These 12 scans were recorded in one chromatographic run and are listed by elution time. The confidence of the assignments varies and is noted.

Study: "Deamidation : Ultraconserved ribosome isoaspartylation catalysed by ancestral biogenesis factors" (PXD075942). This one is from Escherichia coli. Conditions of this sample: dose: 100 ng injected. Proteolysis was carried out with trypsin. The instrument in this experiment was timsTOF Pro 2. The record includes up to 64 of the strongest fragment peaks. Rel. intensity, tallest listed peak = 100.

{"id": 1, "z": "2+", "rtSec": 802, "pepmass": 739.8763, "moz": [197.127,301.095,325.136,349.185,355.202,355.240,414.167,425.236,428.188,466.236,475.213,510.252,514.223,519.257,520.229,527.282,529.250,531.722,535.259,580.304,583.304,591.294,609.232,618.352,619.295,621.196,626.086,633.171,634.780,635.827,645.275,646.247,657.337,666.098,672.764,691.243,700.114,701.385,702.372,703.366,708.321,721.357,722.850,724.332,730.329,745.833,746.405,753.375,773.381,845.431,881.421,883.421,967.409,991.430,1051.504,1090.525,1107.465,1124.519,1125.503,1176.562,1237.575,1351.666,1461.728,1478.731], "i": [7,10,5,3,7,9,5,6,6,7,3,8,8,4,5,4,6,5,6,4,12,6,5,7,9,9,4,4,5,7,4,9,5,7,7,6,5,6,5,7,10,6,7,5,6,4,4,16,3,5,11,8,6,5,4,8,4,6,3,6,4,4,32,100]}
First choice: QLLGDAQPHTGGER
Confidence: 0.50
Other possibilities: none of these (prob. 0.50)
Ions assigned: 753.375 (y7), 881.421 (y8), 619.295 (y12++), 355.240 (b3), 510.252 (b5-NH3), 1124.519 (y11), 527.282 (b5), 580.304 (b6-H2O), 519.257 (y5), 1237.575 (y12), 1107.465 (y11-NH3)

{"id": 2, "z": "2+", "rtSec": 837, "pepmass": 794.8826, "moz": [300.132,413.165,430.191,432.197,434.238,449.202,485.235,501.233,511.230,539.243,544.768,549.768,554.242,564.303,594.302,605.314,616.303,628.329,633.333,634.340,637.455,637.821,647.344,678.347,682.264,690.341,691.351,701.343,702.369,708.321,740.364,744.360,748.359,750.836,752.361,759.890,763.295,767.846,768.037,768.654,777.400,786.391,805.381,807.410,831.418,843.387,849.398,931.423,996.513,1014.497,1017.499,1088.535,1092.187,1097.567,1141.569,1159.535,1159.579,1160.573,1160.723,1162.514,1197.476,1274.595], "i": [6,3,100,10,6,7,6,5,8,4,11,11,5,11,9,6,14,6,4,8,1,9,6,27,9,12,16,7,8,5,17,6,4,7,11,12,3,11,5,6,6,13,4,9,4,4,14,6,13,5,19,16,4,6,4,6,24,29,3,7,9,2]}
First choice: PAPAPQADTPAAAPQGE
Confidence: 0.90
Other possibilities: none in contention
Ions assigned: 430.191 (y4), 1160.573 (b13 isotope), 1159.579 (b13), 1017.499 (b11), 740.364 (y8), 1088.535 (b12), 849.398 (b9), 616.303 (b7-NH3), 434.238 (b5), 501.233 (y5), 748.359 (b8), 633.333 (b7), 1141.569 (b13-H2O), 413.165 (y4-NH3)

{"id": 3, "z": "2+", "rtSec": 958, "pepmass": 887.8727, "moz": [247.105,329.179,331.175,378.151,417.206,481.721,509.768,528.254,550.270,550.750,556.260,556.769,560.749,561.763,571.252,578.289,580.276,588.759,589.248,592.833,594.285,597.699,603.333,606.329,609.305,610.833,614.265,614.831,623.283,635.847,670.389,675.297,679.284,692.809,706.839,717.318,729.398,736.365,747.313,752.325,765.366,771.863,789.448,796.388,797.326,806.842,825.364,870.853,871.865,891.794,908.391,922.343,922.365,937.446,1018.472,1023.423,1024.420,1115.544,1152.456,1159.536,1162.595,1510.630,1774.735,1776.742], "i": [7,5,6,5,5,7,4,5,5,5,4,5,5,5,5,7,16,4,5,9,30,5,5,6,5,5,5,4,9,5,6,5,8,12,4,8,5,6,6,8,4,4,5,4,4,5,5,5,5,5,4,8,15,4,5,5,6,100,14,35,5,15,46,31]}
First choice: YTMGGIETDQNC[+57.0215]ETR
Confidence: 0.90
Other possibilities: none in contention
Ions assigned: 1774.735 (prec), 922.365 (y7), 1510.630 (y13), 1152.456 (y9), 623.283 (b6), 752.325 (b7), 679.284 (y5), 247.105 (b2-H2O), 747.313 (y13-NH3++), 1024.420 (y8 isotope), 1023.423 (y8), 378.151 (b3-H2O), 797.326 (y14-H2O++)

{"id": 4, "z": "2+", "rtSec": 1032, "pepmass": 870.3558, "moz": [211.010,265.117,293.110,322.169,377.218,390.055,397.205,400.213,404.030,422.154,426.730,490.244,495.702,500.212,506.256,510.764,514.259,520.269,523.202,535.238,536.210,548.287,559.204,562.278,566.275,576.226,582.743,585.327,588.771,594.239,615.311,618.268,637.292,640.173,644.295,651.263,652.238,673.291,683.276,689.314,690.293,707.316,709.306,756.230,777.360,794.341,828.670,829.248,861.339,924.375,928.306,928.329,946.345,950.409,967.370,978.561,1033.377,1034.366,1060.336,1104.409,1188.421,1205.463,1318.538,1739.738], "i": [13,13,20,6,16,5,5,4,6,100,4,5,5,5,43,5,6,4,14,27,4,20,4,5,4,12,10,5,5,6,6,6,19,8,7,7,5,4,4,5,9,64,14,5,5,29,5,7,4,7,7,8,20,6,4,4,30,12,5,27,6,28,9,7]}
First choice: YEEITASC[+47.9847]SC[+57.0215]GNVMK
Confidence: 0.85
Other possibilities: none of these (prob. 0.15)
Ions assigned: 422.154 (b3), 707.316 (b6), 1033.377 (y9), 794.341 (b7), 1205.463 (y11), 1104.409 (y10), 535.238 (b4), 548.287 (y5), 946.345 (y8), 293.110 (b2), 377.218 (y3), 265.117 (a2), 1318.538 (y12), 928.329 (y8-H2O), 651.263 (y12-NH3++), 1188.421 (y11-NH3), 618.268 (b5-H2O), 594.239 (y11-H2O++), 689.314 (b6-H2O), 861.339 (prec-H2O++)

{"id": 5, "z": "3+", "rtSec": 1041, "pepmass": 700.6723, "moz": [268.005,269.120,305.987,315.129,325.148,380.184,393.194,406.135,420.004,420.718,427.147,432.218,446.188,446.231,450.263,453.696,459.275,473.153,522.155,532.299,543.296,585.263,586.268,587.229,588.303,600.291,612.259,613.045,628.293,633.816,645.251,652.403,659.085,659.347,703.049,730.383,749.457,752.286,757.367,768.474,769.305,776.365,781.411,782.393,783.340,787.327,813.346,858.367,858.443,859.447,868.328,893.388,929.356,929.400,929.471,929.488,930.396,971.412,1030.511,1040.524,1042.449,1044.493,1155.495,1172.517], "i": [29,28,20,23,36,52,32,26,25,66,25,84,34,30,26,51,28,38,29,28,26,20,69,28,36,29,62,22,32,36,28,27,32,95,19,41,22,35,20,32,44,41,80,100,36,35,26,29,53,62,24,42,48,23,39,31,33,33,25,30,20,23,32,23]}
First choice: AATAGN[+0.9840]GNEAAIEAQAAGVEQR
Confidence: 0.65
Other possibilities: AATAGNGN[+0.9840]EAAIEAQAAGVEQR (prob. 0.15); none of these (prob. 0.20)
The peaks do not settle the modification site.
Ions assigned for the first candidate: 659.347 (y6), 432.218 (y3), 420.718 (y8-H2O++), 858.443 (y8), 769.305 (b9-H2O), 730.383 (y7), 588.303 (y5), 787.327 (b9), 929.488 (y9), 1040.524 (y10-H2O), 858.367 (b10), 315.129 (internal NEA), 929.400 (b11)

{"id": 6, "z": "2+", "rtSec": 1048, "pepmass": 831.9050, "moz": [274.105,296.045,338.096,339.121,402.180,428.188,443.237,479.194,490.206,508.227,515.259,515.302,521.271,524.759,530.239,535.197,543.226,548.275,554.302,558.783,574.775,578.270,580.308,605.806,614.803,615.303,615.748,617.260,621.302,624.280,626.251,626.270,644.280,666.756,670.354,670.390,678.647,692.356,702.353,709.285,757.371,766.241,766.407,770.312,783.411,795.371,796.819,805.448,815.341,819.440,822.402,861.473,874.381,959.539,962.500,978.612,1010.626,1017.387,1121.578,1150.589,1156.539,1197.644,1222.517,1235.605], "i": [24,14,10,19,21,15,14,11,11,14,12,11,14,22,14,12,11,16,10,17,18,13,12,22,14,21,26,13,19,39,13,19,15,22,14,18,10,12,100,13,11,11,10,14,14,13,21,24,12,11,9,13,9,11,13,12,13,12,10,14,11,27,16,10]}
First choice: MQPASEGTGIIAGGAM[+15.9949]R
Confidence: 0.75
Other possibilities: none of these (prob. 0.25)
Ions assigned: 702.353 (y15++), 274.105 (internal SEG), 428.188 (b4), 644.280 (b6), 670.354 (y15-CH4SO++), 443.237 (y5-CH4SO), 626.251 (b6-H2O), 962.500 (y10), 578.270 (y6), 861.473 (y9), 490.206 (y5-NH3), 757.371 (y16-H2O++), 1235.605 (y13)

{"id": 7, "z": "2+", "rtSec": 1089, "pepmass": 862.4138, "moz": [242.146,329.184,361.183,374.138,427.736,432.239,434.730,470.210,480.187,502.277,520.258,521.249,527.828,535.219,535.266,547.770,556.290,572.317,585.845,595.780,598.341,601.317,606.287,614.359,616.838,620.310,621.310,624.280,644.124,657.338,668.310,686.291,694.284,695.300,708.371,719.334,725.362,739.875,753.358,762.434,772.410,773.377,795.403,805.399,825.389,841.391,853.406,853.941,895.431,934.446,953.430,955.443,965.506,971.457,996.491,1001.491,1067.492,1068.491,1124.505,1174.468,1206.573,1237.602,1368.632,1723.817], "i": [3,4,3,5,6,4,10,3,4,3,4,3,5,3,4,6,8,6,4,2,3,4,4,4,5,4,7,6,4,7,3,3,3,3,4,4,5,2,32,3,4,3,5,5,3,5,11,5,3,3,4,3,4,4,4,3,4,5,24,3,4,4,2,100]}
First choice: NMQLLGDAQPHTGGER
Confidence: 0.90
Other possibilities: none in contention
Ions assigned: 1723.817 (prec), 753.358 (y7), 1124.505 (y11), 853.406 (prec-H2O++), 657.338 (b6), 805.399 (y15++), 1068.491 (y10 isotope), 1067.492 (y10), 1237.602 (y12), 971.457 (b9), 361.183 (y3), 470.210 (b4-NH3), 825.389 (b8-H2O), 934.446 (y9-H2O), 739.875 (y14++)

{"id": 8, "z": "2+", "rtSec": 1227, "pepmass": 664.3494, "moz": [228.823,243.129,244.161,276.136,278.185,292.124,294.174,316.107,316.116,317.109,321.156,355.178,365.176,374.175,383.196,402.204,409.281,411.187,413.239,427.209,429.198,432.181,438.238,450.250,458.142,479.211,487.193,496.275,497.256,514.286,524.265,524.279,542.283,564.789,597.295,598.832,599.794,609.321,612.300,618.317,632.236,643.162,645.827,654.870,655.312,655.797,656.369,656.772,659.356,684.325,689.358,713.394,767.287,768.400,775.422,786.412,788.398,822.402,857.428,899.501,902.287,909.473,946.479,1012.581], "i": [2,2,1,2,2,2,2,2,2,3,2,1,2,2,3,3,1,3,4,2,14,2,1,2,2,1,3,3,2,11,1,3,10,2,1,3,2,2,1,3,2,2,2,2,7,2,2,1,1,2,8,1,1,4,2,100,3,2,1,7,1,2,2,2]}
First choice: EGELIPASQIDR
Confidence: 0.90
Other possibilities: none in contention
Ions assigned: 786.412 (y7), 429.198 (b4), 514.286 (a5), 542.283 (b5), 689.358 (y6), 899.501 (y8), 413.239 (internal GELI), 768.400 (y7-H2O), 618.317 (y5), 411.187 (b4-H2O), 1012.581 (y9), 316.116 (b3), 450.250 (y8++), 612.300 (internal PASQID)

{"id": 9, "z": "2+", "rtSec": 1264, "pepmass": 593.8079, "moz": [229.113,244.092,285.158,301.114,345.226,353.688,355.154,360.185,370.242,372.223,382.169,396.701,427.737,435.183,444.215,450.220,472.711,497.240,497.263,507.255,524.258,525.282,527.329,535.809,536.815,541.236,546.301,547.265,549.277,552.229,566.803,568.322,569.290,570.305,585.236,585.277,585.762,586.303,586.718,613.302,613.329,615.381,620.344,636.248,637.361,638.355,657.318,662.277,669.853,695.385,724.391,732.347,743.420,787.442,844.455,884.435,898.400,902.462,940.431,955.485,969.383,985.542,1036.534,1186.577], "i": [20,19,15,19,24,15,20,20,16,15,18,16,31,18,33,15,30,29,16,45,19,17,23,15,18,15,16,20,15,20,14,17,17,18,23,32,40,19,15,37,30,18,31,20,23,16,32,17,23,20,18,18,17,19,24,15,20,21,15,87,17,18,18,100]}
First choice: VANLGSLGDQVN
Confidence: 0.30
Other possibilities: none of these (prob. 0.70)
Ions assigned: 955.485 (b10), 637.361 (b7-H2O), 902.462 (y9), 360.185 (y3), 695.385 (b8-NH3), 1036.534 (b11-H2O), 732.347 (y7), 638.355 (b7-NH3), 285.158 (b3), 884.435 (y9-H2O)

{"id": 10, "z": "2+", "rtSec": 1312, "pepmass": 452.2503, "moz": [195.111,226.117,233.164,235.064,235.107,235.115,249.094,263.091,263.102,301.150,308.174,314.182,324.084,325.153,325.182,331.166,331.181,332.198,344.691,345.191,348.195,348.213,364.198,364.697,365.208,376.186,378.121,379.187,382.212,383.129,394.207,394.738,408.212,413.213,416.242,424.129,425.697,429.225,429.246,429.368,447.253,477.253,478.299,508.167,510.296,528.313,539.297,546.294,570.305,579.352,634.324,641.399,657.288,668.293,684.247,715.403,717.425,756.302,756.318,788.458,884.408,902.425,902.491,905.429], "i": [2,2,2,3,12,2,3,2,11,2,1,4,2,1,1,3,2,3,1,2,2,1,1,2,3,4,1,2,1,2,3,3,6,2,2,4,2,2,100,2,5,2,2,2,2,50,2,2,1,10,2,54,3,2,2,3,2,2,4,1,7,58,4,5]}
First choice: N[+0.9840]FLVPQGK
Confidence: 0.98
Other possibilities: none in contention
Ions assigned: 429.246 (y4), 641.399 (y6), 528.313 (y5), 235.107 (a2), 263.102 (b2), 376.186 (b3), 314.182 (y3-H2O), 394.738 (y7++), 332.198 (y3), 226.117 (internal PQ), 348.195 (a3), 788.458 (y7)

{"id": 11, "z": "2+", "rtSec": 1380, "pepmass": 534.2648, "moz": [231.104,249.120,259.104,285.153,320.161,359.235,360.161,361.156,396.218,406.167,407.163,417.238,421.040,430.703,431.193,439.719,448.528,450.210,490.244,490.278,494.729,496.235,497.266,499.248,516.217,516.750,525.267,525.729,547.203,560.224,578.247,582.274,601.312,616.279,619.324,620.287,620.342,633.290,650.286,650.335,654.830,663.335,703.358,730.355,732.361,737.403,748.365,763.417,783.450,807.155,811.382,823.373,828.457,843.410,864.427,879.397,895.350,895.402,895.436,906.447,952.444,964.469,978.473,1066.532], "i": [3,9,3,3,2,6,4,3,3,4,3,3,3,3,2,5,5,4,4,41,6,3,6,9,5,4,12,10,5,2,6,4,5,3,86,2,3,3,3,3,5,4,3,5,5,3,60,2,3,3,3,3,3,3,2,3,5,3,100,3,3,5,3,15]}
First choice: ATFEEMIAR
Confidence: 0.99
Other possibilities: none in contention
Ions assigned: 895.436 (y7), 619.324 (y5), 748.365 (y6), 490.278 (y4), 578.247 (b5), 601.312 (y5-H2O), 730.355 (y6-H2O), 978.473 (y8-H2O), 320.161 (b3), 431.193 (b4-H2O)

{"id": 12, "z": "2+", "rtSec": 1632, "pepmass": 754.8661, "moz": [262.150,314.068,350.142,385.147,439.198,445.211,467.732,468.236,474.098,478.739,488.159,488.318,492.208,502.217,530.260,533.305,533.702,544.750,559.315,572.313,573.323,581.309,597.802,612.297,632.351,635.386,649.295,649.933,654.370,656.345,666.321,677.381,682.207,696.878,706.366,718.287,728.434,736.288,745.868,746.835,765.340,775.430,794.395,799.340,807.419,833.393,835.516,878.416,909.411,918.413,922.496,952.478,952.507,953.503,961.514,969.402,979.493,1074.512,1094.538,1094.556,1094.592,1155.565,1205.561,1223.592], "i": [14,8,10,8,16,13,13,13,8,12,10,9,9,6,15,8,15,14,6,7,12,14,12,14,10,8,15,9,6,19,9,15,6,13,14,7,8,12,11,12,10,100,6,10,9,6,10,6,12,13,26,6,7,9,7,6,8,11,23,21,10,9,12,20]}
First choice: DAVEDGFGETLLSR
Confidence: 0.90
Other possibilities: none in contention
Ions assigned: 775.430 (y7), 922.496 (y8), 1223.592 (y11), 612.297 (y11++), 262.150 (y2), 488.318 (y4), 961.514 (y9-H2O)